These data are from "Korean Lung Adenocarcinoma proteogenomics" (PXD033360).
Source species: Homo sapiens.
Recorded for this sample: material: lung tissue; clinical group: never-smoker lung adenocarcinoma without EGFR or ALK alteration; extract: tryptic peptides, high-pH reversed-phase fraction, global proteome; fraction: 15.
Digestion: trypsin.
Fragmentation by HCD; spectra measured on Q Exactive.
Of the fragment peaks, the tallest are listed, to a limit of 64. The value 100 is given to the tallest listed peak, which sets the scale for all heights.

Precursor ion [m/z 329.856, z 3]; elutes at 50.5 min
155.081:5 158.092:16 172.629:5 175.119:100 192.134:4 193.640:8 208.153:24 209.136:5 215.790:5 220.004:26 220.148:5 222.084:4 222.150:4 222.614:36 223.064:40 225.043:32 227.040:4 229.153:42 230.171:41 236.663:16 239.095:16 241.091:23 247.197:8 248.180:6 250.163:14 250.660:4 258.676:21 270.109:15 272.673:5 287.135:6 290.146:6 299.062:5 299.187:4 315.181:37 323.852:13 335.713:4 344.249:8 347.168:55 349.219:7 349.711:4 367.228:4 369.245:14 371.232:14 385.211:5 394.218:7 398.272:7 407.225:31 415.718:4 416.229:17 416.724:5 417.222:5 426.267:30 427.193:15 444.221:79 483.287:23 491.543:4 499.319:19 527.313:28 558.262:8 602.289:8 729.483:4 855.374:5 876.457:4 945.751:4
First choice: [TMT6plex]-RGTPGDR
Certainty: 0.99
Calculated monoisotopic mass: 986.5460 Da
Bond coverage: 6 of 6
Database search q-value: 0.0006
Protein's organism: Homo sapiens
Order taken from the database: none
Assignments:
155.081 5 internal PG
158.092 16 y1-NH3
172.629 5 unknown
175.119 100 y1
192.134 4 unknown
193.640 8 b1^2
208.153 24 unknown
209.136 5 unknown
215.790 5 unknown
220.004 26 unknown
220.148 5 unknown
222.084 4 unknown
222.150 4 b2^2
222.614 36 y4^2
223.064 40 unknown
225.043 32 unknown
227.040 4 unknown
229.153 42 unknown
230.171 41 intact tag
236.663 16 unknown
239.095 16 unknown
241.091 23 unknown
247.197 8 unknown
248.180 6 unknown
250.163 14 unknown
250.660 4 unknown
258.676 21 unknown
270.109 15 internal PGD
272.673 5 b3^2
287.135 6 unknown
290.146 6 y2
299.062 5 unknown
299.187 4 unknown
315.181 37 unknown
323.852 13 p-H2O^3
335.713 4 unknown
344.249 8 unknown
347.168 55 y3
349.219 7 unknown
349.711 4 b5^2
367.228 4 unknown
369.245 14 unknown
371.232 14 unknown
385.211 5 unknown
394.218 7 unknown
398.272 7 unknown
407.225 31 b6^2
415.718 4 unknown
416.229 17 unknown
416.724 5 unknown
417.222 5 unknown
426.267 30 b2-NH3
427.193 15 y4-NH3
444.221 79 y4
483.287 23 unknown
491.543 4 unknown
499.319 19 unknown
527.313 28 b3-NH3
558.262 8 unknown
602.289 8 y6
729.483 4 unknown
855.374 5 unknown
876.457 4 unknown
945.751 4 unknown